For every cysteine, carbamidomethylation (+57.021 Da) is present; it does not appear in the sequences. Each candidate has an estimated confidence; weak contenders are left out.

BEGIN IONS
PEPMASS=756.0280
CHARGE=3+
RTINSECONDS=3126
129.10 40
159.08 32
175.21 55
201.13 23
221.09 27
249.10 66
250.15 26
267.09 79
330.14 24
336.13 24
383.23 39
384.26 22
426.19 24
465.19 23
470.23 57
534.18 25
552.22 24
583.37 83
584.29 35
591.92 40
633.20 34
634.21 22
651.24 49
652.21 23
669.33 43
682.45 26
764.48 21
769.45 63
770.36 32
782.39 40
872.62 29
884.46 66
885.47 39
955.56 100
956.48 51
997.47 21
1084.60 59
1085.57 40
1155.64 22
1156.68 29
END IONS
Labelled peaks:
- y1 +R, 175.21
- y3 +HA, 383.23
- y4 +S, 470.23
- y5 +L, 583.37
- y6 +V, 682.45
- y7 +S, 769.45
- y8 +D, 884.46
- y9 +A, 955.56
- y10 +E, 1084.60
- y11 +A, 1155.64
- b2 +EH, 267.09
- b6, 669.33
- b7 +I, 782.39
- b10 +SGA, 997.47
- b12++ +NA, 591.92
- b2-H2O, 249.10
- b3-H2O, 336.13
- b4-H2O, 465.19
- b5-H2O, 552.22
- b6-H2O, 651.24
- b8-H2O++, 426.19
- y5 isotope, 584.29
- b6-H2O isotope, 652.21
- y7 isotope, 770.36
- y8 isotope, 885.47
- y9 isotope, 956.48
- y10 isotope, 1085.57
Rank 1: EHSESVISGANAEADSVLSHAR
Confidence in the match: 99%
Competing matches: none close
Elemental formula: C92H148N30O37 | Bond coverage: 14 of 21 | Protein's organism: Mycolicibacterium smegmatis | Precursor neutral mass: 2265.062 Da

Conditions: This one is from Mycolicibacterium smegmatis. Experimental condition: material: whole cells; medium: Middlebrook 7H9; time: mid-exponential phase (OD600 0.8); genotype: wild type. Digested with trypsin. Run on Orbitrap Fusion. The fragment scans are low resolution (about ±0.5 m/z).